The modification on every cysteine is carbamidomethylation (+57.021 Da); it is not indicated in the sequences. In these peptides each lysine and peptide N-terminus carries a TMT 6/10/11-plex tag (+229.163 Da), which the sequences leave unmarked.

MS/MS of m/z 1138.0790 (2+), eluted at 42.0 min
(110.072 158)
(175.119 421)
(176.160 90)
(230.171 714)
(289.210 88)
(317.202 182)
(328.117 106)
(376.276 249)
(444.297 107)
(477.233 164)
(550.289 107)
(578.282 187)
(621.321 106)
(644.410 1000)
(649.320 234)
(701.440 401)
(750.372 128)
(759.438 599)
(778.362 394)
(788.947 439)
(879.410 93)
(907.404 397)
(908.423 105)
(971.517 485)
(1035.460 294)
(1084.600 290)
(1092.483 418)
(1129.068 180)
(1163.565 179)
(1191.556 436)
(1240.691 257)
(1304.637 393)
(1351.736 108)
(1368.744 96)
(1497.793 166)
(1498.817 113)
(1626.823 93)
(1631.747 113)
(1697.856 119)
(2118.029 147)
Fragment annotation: 175.119 [y1 +R], 444.297 [y4 +GVI], 644.410 [y6 +LS], 759.438 [y7 +D], 971.517 [y9 +PD], 1084.600 [y10 +L], 1240.691 [y12 +GV], 1368.744 [y13 +Q], 1497.793 [y14 +E], 1626.823 [y15 +E], 317.202 [b1 +S], 477.233 [b2 +C], 578.282 [b3 +T], 649.320 [b4 +A], 778.362 [b5 +E], 907.404 [b6 +E], 1035.460 [b7 +Q], 1092.483 [b8 +G], 1191.556 [b9 +V], 1304.637 [b10 +L], 1631.747 [b13 +PDD], 1351.736 [y13-NH3], 289.210 [a1], 550.289 [a3], 621.321 [a4], 879.410 [a6], 1163.565 [a9], 1129.068 [precursor-H2O²⁺], 328.117 [internal PDD], 230.171 [tag ion]
Possible peptides:
1. SCTAEEQGVLPDDLSGVIR	99%
PTMs: only the fixed ones; Molecular formula: C92[13C]4H160N25[15N]O35S; Matched intensity: 81%; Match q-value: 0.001; Protein: Guanine nucleotide-binding protein G(i) subunit alpha-2 (GNAI2, P04899); Protein positions: 111-129; Order taken from the database: P11-D12, L14-S15, G16-I18

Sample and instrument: This sample is of Homo sapiens origin. Experimental condition: run type: fraction series; material: synovial tissue; mixed groups: rheumatoid arthritis pools and osteoarthritis pools; extract: high pH reversed-phase peptide fraction. Digestion: trypsin. Fragment spectra were generated by HCD and measured on Q Exactive.